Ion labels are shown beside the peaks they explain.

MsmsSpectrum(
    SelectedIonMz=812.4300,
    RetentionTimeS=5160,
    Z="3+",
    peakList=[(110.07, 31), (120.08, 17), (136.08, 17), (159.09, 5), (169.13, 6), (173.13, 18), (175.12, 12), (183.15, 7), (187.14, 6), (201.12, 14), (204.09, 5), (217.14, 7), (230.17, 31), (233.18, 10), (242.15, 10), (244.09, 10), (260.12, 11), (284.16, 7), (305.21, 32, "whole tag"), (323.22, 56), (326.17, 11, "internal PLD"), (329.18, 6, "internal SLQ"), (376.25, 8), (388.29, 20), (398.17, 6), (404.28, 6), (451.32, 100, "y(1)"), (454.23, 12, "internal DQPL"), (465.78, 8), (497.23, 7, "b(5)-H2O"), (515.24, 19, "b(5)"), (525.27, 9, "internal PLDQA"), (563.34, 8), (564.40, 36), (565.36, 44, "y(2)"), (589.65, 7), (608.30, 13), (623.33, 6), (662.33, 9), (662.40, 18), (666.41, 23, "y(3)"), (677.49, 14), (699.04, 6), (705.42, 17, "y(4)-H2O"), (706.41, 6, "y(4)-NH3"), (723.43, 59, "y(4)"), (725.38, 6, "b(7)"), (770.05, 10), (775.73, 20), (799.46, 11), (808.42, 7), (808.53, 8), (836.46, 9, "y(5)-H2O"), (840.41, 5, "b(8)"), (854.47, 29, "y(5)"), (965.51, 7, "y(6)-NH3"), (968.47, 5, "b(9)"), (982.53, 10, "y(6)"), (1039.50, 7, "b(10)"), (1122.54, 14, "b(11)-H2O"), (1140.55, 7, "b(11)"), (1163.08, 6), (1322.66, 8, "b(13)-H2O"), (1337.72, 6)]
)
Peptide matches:
1. LGTDQPLDQATISLQMGTNK[TMTpro] 99%
Chemical formula: C97[13C]7H176N26[15N]2O36S; Intensity explained: 47%; Bond coverage: 12 of 19; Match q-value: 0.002; Protein: Calponin-1 (CNN1, P51911); Protein's organism: Homo sapiens; Measured neutral mass: 2434.268 Da

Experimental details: The sample material stems from Homo sapiens. For digestion, trypsin was used. Precursors were fragmented using HCD; instrument: Orbitrap Exploris 480.